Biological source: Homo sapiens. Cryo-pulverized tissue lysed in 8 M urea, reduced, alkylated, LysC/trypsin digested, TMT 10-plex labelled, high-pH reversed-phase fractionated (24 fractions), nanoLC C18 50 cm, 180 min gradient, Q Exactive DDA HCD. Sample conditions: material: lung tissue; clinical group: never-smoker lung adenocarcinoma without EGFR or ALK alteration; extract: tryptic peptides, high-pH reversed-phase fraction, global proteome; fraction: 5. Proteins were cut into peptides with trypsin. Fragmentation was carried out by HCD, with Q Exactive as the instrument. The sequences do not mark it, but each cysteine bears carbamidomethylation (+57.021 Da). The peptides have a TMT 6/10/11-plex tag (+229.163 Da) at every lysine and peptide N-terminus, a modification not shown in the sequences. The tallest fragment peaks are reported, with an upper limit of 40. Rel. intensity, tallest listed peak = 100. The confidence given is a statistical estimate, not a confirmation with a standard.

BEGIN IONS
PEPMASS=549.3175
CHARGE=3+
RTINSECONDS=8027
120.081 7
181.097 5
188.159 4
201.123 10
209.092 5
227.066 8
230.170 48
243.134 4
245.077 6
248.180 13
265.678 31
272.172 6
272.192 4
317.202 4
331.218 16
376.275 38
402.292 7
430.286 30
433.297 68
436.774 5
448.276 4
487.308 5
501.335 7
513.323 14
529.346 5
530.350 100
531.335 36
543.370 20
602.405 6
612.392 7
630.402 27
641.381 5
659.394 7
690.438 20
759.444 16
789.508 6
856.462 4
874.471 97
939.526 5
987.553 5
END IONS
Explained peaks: 376.275: y1 +K, 433.297: y2 +G, 530.350: y3 +P, 265.678: y3 2+, 659.394: y4 +E, 331.218: b1 +T, 430.286: b2 +V, 531.335: b3 +T, 630.402: b4 +V, 759.444: b5 +E, 874.471: b6 +D, 987.553: b7 +L, 641.381: y4-H2O, 513.323: b3-H2O, 612.392: b4-H2O, 856.462: b6-H2O, 402.292: a2, 602.405: a4, 201.123: internal VT, 227.066: internal ED-H2O, 243.134: internal LE, 245.077: internal ED, 230.170: intact tag
Plausible peptides: {"TVTVEDLEPGK": "99%"}
Modifications: only the fixed ones; Formula: C67[13C]8H126N14[15N]2O24; Theoretical neutral mass: 1644.9340 Da; Mass error: -2.0 ppm; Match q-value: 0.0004; Protein match: Tenascin-X (TNXB, P22105); Taxon: Homo sapiens; Observed mass: 1644.931 Da